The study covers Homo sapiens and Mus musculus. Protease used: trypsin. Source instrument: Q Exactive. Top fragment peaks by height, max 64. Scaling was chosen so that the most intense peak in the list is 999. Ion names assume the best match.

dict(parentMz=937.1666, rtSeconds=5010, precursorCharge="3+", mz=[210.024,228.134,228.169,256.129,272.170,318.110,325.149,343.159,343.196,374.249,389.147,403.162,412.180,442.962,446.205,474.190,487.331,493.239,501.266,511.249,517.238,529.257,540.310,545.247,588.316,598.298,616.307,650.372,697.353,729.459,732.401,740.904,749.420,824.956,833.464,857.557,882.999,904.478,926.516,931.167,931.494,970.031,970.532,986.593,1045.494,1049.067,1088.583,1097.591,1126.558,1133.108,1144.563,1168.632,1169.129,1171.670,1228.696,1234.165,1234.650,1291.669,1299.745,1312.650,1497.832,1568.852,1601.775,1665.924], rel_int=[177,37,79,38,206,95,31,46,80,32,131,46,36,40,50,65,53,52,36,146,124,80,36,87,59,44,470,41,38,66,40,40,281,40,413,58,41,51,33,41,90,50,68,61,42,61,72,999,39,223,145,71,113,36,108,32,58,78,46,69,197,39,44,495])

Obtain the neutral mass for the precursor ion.
The neutral mass is 2808.478 Da, from (m/z − 1.00728) × 3.

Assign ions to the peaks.
| m/z | ion |
|---|---|
| 228.169 | b2 |
| 256.129 | internal PGT |
| 318.110 | internal DMA |
| 343.159 | internal PGTS |
| 343.196 | b3 |
| 374.249 | y3 |
| 389.147 | internal DMAA |
| 446.205 | internal KDMA |
| 487.331 | y4 |
| 529.257 | internal PGTSSV |
| 588.316 | a6 |
| 598.298 | b6-H2O |
| 616.307 | b6 |
| 650.372 | y12 2+ |
| 729.459 | y6 |
| 740.904 | y14-NH3 2+ |
| 749.420 | y14 2+ |
| 824.956 | y16-NH3 2+ |
| 833.464 | y16 2+ |
| 857.557 | y7 |
| 882.999 | y17 2+ |
| 926.516 | y18 2+ |
| 931.167 | p-H2O 3+ |
| 931.494 | p-NH3 3+ |
| 970.031 | y19 2+ |
| 970.532 | y19 2+ iso1 |
| 986.593 | y8 |
| 1045.494 | b11 |
| 1049.067 | y21 2+ |
| 1088.583 | y22-H2O 2+ |
| 1097.591 | y22 2+ |
| 1126.558 | b12-H2O |
| 1133.108 | y23 2+ |
| 1144.563 | b12 |
| 1168.632 | y24 2+ |
| 1169.129 | y24 2+ iso1 |
| 1171.670 | y10 |
| 1228.696 | y11 |
| 1291.669 | y26 2+ |
| 1299.745 | y12 |
| 1312.650 | b14 |
| 1497.832 | y14 |
| 1665.924 | y16 |

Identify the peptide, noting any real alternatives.
1. VKDMAAPGTSSVPAPTAGNAEKLEIAKR	confident, 99%

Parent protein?
Probable ATP-dependent RNA helicase DDX46 (DDX46, Q7L014, Homo sapiens), residues 827 to 854; number of other genes with the same peptide: 1.